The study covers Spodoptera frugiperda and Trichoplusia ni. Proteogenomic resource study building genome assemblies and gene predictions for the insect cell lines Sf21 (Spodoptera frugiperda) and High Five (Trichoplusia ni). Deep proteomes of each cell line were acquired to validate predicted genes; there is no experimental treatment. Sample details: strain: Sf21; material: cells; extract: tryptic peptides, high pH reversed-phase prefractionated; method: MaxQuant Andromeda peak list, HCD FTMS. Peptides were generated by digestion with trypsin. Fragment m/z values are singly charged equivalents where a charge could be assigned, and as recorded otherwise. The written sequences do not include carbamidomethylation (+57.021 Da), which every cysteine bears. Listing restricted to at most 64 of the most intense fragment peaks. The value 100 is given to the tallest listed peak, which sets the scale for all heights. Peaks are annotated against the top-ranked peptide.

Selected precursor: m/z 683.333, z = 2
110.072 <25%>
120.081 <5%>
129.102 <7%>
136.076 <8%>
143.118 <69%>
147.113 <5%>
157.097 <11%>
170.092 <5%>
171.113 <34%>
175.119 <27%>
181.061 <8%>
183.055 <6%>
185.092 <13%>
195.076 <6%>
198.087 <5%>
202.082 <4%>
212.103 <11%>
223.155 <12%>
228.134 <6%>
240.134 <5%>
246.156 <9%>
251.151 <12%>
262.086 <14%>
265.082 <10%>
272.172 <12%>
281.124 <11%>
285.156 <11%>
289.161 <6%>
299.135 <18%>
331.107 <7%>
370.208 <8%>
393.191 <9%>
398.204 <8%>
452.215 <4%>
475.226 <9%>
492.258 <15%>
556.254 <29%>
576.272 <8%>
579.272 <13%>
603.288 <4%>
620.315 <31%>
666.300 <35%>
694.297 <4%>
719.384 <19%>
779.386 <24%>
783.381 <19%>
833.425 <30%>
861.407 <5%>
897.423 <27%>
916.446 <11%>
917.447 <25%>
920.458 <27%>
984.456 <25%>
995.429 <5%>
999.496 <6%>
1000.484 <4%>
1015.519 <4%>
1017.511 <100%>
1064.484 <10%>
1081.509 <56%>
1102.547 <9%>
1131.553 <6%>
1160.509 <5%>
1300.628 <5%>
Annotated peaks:
  136.08 Imm-Y
  143.12 a2
  171.11 b2
  175.12 y1
  246.16 y2
  281.12 NPS-H2O internal
  285.16 b3
  299.14 NPS internal
  393.19 y3
  398.20 PSNV internal
  452.22 b5-NH3
  492.26 y4-CH4SO
  556.25 y4
  620.32 y5-CH4SO
  719.38 y6-CH4SO
  783.38 y6
  833.43 y7-CH4SO
  897.42 y7
  920.46 y8-CH4SO
  984.46 y8
  1017.51 y9-CH4SO
  1064.48 y9-NH3
  1081.51 y9
  1131.55 y10-CH4SO
First choice: GLNPSNVQYM(ox)AR [0.99]
PTMs: oxidation on M10
Formula: C57H92N18O19S
Bonds covered: 9 of 11
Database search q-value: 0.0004
Taxon: Spodoptera frugiperda
Observed mass: 1364.651 Da